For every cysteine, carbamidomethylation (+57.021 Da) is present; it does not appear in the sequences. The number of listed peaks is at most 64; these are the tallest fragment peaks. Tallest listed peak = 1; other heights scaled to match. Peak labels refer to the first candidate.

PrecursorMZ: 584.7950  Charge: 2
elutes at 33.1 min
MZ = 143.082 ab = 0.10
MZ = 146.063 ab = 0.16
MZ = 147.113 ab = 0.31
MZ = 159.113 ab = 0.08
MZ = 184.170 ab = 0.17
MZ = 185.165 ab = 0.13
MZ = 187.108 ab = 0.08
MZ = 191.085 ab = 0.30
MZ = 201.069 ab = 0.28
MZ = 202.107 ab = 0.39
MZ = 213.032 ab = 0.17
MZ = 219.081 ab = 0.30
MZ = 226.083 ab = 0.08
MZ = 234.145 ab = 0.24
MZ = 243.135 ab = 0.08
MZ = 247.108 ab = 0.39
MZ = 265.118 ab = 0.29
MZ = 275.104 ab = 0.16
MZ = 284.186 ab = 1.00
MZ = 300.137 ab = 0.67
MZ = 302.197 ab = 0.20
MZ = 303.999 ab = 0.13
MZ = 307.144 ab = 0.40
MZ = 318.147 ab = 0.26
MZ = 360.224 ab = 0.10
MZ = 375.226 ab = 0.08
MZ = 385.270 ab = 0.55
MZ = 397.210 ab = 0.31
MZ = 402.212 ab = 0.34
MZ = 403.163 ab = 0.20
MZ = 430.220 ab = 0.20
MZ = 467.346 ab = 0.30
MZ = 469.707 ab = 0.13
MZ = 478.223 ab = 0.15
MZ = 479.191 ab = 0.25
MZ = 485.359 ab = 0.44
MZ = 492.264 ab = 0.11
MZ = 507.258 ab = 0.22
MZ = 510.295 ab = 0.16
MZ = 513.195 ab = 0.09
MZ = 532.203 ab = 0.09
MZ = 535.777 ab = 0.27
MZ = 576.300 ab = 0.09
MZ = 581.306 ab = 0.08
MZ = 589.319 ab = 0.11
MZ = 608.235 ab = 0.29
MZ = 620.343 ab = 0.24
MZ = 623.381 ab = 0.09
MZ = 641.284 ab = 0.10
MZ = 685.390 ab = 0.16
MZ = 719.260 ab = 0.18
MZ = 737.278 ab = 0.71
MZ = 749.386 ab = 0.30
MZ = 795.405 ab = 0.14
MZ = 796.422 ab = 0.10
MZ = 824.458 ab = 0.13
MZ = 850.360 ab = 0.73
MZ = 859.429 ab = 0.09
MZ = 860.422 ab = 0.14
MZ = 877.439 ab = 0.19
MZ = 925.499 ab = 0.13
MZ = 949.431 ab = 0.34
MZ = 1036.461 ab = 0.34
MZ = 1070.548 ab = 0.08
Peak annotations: 147.113 y1, 226.083 b2-H2O, 234.145 y2, 397.210 y3, 510.295 y4, 623.381 y5, 641.284 b6-H2O, 824.458 y7, 925.499 y8
Hits:
1. ENTSNIIYSK (fairly confident, 90%)
Formula: C50H81N13O19; Monoisotopic mass: 1167.5772 Da; Precursor error: -1.5 ppm; Explained intensity: 10%; Protein's organism: Bos taurus; Precursor neutral mass: 1167.575 Da; Order taken from the database: E1-N2, S4-N5
Another precursor seems to contribute: MSVIEEGDCK, 2+, precursor 584.25. Ions: 219.081 b2, 307.144 y2, 318.147 b3, 479.191 y4, 608.235 y5, 737.278 y6, 850.360 y7, 949.431 y8, 1036.461 y9

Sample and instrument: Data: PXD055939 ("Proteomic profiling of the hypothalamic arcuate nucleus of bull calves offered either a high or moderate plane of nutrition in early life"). The sample material stems from Bos taurus. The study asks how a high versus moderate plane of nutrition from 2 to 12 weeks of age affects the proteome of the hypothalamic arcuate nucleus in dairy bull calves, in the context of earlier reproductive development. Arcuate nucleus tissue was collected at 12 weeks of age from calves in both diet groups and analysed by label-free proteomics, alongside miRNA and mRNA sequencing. Sample conditions: material: hypothalamic arcuate nucleus. Digestion: trypsin. For these measurements the instrument was Q Exactive HF and fragmentation was done by HCD.